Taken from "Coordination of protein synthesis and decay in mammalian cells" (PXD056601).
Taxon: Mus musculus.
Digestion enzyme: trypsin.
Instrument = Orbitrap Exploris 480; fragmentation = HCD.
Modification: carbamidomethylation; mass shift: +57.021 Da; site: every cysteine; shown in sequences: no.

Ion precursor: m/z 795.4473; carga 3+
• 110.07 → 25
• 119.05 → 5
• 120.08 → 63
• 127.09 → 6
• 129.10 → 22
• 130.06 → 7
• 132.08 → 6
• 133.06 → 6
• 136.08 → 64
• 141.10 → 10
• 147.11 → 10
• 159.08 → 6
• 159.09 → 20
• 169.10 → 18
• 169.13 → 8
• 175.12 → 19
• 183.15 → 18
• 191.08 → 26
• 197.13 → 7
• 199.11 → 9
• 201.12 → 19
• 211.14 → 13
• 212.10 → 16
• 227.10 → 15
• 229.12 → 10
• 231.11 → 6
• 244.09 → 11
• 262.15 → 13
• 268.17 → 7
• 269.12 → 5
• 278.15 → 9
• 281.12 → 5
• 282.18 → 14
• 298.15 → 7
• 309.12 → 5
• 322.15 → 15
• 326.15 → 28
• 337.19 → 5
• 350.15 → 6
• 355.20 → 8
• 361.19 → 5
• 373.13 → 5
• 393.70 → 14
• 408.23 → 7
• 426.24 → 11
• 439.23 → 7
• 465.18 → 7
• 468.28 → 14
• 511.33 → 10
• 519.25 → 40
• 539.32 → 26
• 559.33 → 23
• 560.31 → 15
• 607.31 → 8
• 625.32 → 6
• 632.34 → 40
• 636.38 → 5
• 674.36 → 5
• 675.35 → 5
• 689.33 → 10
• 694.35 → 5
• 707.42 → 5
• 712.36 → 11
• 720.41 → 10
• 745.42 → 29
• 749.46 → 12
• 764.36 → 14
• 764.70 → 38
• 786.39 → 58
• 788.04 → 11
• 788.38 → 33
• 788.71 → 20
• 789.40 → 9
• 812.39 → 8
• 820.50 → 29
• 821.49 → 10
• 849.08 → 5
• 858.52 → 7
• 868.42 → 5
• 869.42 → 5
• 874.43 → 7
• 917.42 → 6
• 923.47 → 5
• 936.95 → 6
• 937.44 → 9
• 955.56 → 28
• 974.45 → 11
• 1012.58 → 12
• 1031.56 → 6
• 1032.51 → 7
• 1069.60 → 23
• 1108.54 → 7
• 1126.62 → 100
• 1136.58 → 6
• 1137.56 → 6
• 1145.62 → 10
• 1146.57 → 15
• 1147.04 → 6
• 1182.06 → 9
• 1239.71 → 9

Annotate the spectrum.
y1 +R 175.12; y2 +S 262.15; y5 +GAE 519.25; y6 +L 632.34; y7 +I 745.42; y9 +PI 955.56; y10 +G 1012.58; y11 +G 1069.60; y12 +G 1126.62; y13 +L 1239.71; b2 +AP 169.10; b3 +V 268.17; b5 +SA 426.24; b6 +L 539.32; b7 +P 636.38; b8 +L 749.46; b9 +A 820.50; b4-H2O 337.19; b5-H2O 408.23; a2 141.10; a6 511.33; GGP internal 212.10; GGGP internal 269.12; ALP internal 282.18; PNN internal 326.15; PNNL internal 439.23; PVSAL internal 468.28

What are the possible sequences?
APVSALPLAPNNLGGGPIILGAESR, very strong, 99%
Looks chimeric with: ERPEISPPSDFEHTIHVGFDAVTGEFTGMPEQWAR [z=5] - y5 689.33; b6 712.36; y6 786.39; y8 974.45